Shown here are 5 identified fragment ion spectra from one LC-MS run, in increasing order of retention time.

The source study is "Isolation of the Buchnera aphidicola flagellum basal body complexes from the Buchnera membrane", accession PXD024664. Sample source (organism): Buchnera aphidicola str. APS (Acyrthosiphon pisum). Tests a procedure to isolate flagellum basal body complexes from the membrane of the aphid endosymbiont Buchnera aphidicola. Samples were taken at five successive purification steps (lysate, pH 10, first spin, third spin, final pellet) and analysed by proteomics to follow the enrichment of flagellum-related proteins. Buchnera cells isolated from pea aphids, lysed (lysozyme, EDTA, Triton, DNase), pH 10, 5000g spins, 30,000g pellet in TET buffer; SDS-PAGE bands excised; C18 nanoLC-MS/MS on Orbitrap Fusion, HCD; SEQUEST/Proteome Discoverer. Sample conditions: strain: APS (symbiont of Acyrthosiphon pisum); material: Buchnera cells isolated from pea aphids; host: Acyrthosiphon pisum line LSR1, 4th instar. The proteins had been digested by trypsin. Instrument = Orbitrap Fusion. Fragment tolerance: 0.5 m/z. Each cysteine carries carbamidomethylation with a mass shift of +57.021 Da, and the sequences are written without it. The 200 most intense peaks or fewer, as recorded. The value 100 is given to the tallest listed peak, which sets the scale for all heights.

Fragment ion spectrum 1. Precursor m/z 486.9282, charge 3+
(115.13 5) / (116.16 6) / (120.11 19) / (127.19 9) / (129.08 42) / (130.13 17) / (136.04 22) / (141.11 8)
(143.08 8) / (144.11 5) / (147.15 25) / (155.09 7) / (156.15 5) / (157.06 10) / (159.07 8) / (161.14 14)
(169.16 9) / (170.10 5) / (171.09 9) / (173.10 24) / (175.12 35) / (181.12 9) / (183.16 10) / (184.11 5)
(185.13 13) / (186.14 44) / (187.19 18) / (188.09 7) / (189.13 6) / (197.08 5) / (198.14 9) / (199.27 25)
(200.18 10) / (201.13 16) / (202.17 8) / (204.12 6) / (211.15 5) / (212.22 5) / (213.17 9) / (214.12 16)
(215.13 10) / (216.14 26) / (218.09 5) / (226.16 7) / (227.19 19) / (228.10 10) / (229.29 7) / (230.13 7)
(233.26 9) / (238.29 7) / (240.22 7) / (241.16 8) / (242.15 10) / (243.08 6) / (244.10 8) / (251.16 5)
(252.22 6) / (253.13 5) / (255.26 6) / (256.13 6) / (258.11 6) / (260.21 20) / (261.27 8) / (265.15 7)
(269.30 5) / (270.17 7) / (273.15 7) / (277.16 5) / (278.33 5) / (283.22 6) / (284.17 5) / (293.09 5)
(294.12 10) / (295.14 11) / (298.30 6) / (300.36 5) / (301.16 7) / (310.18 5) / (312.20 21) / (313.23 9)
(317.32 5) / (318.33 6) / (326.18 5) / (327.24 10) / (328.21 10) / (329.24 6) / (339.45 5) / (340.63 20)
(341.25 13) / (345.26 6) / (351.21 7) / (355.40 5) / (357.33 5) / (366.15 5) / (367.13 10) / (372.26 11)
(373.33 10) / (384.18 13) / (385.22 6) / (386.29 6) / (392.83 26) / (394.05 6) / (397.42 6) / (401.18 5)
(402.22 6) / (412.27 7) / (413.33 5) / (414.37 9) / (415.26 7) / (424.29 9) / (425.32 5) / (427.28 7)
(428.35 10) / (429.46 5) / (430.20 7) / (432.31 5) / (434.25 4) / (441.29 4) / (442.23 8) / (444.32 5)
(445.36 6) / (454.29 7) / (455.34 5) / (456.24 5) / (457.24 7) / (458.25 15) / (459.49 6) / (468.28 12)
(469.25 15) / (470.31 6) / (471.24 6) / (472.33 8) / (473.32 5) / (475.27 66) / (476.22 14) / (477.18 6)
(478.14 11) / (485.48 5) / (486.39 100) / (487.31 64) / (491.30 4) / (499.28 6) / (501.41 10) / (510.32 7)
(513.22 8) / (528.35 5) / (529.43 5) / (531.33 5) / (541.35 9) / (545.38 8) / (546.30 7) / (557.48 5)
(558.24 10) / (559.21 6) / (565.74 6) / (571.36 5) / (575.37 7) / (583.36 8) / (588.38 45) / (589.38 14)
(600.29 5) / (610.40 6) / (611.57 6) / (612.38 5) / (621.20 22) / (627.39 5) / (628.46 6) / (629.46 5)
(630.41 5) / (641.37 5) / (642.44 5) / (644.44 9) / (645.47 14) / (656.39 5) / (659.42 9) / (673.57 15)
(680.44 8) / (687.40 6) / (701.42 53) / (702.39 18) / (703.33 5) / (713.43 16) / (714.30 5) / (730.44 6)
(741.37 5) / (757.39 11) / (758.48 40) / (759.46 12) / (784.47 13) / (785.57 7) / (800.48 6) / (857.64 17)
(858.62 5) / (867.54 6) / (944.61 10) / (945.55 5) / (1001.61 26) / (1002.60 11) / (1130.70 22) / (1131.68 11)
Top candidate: ISQEGSGVLIYHR (near certain)
Theoretical neutral mass: 1457.7627 Da
Share of listed intensity explained: 26%
Bond coverage: 11 of 12
Precursor neutral mass: 1457.763 Da
Labelled peaks: Y immonium at 136.04, a2 at 173.10, y1 at 175.12, b2-H2O at 183.16, b2 at 201.13, y2 at 312.20, b4-NH3 at 441.29, y3-H2O at 457.24, b4 at 458.25, y3 at 475.27, y3 13C at 476.22, y9^2 at 501.41, y4-NH3 at 571.36, y4 at 588.38, y4 13C at 589.38, b7-H2O at 641.37, b7 at 659.42, y12^2 at 673.57, y5 at 701.42, y5 13C at 702.39, b8-NH3 at 741.37, b8 at 758.48, b8 13C at 759.46, y6 at 800.48, y8 at 944.61, y8 13C at 945.55, y9 at 1001.61, y9 13C at 1002.60, y10 at 1130.70, y10 13C at 1131.68

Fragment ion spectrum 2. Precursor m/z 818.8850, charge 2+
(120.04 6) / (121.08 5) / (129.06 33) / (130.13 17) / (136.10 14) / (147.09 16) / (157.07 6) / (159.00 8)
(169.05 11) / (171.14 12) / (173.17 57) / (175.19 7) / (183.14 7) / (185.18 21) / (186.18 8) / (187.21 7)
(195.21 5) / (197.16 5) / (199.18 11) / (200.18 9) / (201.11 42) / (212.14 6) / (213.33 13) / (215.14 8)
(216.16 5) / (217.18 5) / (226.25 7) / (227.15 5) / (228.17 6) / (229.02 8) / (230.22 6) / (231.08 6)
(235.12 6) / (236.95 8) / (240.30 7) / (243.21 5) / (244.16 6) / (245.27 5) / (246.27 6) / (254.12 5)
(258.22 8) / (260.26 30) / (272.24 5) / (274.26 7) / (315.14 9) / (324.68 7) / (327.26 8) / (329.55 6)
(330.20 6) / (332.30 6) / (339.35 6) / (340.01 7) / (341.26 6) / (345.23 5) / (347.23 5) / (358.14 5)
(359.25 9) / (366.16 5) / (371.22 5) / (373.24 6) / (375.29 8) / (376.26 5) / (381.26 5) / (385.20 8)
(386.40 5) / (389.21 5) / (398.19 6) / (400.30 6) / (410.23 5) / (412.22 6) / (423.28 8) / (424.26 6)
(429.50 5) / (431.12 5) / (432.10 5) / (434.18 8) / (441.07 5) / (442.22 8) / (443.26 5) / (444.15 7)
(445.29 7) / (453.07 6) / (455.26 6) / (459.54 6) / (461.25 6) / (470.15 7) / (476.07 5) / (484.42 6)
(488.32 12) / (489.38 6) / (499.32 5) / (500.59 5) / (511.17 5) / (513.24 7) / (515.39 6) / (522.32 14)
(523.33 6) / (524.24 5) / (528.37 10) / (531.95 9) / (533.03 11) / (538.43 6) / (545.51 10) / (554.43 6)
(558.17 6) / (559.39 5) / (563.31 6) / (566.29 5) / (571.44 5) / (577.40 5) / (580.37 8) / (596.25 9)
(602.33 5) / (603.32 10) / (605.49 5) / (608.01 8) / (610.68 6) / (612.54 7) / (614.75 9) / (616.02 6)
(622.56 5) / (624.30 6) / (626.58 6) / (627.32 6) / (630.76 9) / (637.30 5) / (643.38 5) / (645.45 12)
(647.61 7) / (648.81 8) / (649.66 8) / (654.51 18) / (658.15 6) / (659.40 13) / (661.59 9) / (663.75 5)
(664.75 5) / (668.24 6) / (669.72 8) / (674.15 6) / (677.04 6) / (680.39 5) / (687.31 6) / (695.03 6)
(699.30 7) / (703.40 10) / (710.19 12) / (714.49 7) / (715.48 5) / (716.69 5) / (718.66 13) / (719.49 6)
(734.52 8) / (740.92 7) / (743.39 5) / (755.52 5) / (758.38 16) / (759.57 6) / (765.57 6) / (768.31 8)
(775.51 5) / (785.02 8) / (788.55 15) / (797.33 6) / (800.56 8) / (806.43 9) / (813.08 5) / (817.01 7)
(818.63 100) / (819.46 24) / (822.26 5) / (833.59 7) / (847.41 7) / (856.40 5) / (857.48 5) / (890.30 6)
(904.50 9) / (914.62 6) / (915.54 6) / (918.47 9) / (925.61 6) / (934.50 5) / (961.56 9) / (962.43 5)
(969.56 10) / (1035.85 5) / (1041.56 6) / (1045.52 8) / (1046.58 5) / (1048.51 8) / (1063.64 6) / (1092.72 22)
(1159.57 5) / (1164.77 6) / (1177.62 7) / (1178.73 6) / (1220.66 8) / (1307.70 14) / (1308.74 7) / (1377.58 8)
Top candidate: SLESGASSCHVFDLK (near certain)
Theoretical neutral mass: 1635.7563 Da
Share of listed intensity explained: 20%
Bond coverage: 10 of 14
Precursor neutral mass: 1635.755 Da
Labelled peaks: F immonium at 120.04, y1-H2O at 129.06, y1 at 147.09, a2 at 173.17, b2-H2O at 183.14, b2 at 201.11, y2-NH3 at 243.21, y2 at 260.26, b3 at 330.20, y3 at 375.29, a4 at 389.21, y4 at 522.32, y4 13C at 523.33, y12^2 at 654.51, y6 at 758.38, y6 13C at 759.57, y7 at 918.47, y9 at 1092.72, y11 at 1220.66, y12 at 1307.70, y12 13C at 1308.74, b13 at 1377.58

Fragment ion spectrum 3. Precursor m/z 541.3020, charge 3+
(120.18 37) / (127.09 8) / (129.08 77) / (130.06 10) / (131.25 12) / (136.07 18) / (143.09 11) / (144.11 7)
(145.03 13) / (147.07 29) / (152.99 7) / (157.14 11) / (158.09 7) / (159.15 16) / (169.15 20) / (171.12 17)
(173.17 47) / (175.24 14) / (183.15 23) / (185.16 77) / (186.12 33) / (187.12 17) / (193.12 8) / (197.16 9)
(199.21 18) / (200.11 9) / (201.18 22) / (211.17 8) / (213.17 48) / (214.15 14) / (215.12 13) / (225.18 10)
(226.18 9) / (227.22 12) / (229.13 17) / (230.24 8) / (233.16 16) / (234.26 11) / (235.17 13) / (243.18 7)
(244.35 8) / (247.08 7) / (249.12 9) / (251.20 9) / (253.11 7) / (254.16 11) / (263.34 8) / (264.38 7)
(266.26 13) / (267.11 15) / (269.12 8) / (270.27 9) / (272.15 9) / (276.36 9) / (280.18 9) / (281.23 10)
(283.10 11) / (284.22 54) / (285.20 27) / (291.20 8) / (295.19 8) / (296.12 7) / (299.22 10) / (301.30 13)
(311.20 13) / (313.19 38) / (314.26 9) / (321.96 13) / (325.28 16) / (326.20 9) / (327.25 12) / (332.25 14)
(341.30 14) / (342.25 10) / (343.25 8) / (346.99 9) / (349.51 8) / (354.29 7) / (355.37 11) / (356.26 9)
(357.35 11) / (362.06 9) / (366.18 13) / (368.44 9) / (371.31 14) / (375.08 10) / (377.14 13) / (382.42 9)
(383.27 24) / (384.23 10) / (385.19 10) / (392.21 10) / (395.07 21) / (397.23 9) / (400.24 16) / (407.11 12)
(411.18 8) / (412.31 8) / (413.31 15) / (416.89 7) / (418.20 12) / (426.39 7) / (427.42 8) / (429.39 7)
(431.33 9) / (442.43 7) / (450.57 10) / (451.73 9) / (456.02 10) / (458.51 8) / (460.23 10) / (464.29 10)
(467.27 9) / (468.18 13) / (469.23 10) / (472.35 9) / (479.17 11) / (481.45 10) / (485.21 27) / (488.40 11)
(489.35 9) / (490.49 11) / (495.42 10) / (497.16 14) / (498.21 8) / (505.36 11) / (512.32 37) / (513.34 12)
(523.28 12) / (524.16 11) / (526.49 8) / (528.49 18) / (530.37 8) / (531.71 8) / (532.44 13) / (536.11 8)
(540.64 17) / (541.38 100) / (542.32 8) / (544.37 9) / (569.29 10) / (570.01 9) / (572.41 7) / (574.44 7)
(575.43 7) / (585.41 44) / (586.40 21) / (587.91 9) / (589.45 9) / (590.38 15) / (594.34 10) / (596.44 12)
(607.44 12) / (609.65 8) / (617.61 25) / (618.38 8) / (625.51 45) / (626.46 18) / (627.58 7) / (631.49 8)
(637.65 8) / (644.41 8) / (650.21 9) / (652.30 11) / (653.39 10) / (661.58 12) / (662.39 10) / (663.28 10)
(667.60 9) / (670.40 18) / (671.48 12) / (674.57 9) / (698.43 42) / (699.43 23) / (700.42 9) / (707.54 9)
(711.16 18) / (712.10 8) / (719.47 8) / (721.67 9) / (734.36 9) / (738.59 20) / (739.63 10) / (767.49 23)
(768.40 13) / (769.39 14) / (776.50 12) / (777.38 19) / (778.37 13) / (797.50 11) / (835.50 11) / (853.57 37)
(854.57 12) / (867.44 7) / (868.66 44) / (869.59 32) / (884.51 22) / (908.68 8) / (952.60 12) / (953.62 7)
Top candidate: GKDALGQVDILVEHK (near certain)
Theoretical neutral mass: 1620.8835 Da
Share of listed intensity explained: 16%
Bond coverage: 9 of 14
Precursor neutral mass: 1620.884 Da
Labelled peaks: y1-H2O at 129.08, y1 at 147.07, y2 at 284.22, y5^2 at 313.19, y3 at 413.31, b5 at 485.21, y4 at 512.32, y4 13C at 513.34, y5 at 625.51, y5 13C at 626.46, y6 or b14^2 at 738.59, b8 at 769.39, y7 at 853.57, y7 13C at 854.57, b9 at 884.51, y8 at 952.60, y8 13C at 953.62

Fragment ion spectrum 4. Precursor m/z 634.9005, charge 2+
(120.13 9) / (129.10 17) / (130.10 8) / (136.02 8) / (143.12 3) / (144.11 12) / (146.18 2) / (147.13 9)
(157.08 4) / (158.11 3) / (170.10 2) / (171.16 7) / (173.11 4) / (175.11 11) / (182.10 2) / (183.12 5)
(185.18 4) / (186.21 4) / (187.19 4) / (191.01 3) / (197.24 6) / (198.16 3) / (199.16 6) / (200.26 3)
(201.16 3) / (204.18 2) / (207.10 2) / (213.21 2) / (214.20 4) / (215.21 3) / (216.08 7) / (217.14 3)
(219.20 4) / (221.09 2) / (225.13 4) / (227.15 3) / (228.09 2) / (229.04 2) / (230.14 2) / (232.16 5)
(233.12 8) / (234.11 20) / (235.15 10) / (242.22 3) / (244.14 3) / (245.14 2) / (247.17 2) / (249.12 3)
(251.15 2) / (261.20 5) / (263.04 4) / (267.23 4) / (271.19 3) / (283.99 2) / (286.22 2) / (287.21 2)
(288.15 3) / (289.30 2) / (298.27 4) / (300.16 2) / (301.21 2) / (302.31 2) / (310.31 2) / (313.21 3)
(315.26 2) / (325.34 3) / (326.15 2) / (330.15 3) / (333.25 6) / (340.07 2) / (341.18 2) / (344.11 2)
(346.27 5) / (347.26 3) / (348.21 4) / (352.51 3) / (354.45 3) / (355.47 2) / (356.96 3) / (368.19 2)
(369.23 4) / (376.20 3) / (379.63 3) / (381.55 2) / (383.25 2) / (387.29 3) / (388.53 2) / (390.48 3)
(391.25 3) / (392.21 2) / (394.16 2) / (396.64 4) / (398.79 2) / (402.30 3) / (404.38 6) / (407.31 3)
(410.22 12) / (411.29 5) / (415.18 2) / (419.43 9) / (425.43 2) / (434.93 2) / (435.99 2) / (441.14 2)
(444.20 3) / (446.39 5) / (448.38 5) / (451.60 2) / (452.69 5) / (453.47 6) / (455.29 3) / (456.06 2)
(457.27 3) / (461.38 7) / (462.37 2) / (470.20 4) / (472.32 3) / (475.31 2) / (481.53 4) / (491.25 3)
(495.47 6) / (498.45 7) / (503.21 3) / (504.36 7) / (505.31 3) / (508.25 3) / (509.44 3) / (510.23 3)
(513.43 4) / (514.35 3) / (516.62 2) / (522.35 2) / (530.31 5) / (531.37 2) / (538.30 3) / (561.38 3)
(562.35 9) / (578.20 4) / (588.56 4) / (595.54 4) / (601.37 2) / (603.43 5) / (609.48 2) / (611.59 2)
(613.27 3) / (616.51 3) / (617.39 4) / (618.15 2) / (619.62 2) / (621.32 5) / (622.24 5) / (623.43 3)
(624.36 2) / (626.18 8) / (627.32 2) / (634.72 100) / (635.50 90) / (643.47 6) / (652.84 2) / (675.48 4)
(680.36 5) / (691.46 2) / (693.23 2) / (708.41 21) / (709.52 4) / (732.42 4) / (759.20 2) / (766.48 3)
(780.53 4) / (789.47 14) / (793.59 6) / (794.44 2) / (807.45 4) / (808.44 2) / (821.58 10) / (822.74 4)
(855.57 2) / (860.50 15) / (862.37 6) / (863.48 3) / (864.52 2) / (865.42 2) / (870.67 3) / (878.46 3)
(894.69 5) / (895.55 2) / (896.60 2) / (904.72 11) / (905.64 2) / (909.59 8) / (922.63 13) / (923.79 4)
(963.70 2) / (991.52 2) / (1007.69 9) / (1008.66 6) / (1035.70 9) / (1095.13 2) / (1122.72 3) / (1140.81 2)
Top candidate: RIVEPIITLSK (near certain)
Theoretical neutral mass: 1267.7864 Da
Share of listed intensity explained: 15%
Bond coverage: 7 of 10
Precursor neutral mass: 1267.786 Da
Labelled peaks: a1 at 129.10, y1 at 147.13, y2 at 234.11, a2 at 242.22, y3 at 347.26, b3 at 369.23, y4 at 448.38, b4 at 498.45, y5 at 561.38, precursor-H2O^2 at 626.18, b6-NH3 at 691.46, b6 at 708.41, b6 13C at 709.52, b7 at 821.58, b7 13C at 822.74, b8 at 922.63, b8 13C at 923.79, b9 at 1035.70, b10 at 1122.72

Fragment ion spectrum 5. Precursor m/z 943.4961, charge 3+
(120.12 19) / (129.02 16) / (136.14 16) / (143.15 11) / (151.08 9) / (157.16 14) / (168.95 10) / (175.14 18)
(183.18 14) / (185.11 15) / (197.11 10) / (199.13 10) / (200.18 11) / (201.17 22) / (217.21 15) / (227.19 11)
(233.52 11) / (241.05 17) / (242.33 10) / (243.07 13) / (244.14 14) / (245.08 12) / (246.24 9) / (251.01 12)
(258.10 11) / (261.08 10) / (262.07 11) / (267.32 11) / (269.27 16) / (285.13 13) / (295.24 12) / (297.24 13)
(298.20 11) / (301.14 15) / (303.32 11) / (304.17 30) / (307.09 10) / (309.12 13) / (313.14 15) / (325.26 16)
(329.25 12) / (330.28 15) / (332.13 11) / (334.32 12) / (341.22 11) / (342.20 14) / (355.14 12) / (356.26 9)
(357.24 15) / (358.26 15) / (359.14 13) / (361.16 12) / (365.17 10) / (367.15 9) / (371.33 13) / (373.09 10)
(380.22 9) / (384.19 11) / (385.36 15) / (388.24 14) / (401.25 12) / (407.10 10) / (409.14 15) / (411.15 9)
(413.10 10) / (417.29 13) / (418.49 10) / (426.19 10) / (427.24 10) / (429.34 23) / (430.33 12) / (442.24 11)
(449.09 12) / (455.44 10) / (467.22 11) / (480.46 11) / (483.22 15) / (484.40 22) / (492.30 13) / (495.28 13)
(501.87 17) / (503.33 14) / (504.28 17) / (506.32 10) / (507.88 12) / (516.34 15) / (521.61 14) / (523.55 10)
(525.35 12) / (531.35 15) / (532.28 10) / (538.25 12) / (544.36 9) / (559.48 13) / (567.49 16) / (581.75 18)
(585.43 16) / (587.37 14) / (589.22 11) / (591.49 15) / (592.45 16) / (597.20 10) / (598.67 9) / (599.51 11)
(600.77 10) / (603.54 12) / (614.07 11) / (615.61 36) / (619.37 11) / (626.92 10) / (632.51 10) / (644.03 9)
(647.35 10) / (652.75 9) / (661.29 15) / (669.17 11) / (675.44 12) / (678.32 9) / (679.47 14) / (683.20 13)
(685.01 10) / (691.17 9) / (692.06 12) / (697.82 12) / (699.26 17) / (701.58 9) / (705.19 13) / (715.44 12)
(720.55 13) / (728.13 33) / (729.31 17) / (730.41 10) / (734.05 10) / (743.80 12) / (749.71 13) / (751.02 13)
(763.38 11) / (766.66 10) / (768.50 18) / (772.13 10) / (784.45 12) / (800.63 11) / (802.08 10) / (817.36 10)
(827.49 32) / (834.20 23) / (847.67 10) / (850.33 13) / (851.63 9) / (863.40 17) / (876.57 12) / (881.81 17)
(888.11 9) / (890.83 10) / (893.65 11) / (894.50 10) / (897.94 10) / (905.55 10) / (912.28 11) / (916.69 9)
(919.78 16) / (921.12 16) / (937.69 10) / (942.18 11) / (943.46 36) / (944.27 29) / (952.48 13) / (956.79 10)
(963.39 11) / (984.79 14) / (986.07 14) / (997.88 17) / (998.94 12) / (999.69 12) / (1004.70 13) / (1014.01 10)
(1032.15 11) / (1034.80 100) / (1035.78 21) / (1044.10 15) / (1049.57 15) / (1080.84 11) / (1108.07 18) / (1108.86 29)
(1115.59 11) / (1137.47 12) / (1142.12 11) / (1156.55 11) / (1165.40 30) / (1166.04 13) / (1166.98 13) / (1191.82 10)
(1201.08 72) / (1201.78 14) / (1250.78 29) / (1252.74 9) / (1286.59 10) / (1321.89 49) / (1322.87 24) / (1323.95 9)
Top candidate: GNSAVANFPFCTIKPNIGIVPVIDER (very likely)
Theoretical neutral mass: 2827.4691 Da
Share of listed intensity explained: 16%
Bond coverage: 9 of 25
Precursor neutral mass: 2827.466 Da
Labelled peaks: F immonium at 120.12, y1 at 175.14, y2 at 304.17, y6 at 728.13, y6 13C at 729.31, y7 at 827.49, b17^2 at 916.69, y17^2 at 986.07, y18^2 at 1034.80, y20^2 or b11 at 1165.40, y21^2 at 1201.08, y12 at 1321.89, y12 13C at 1322.87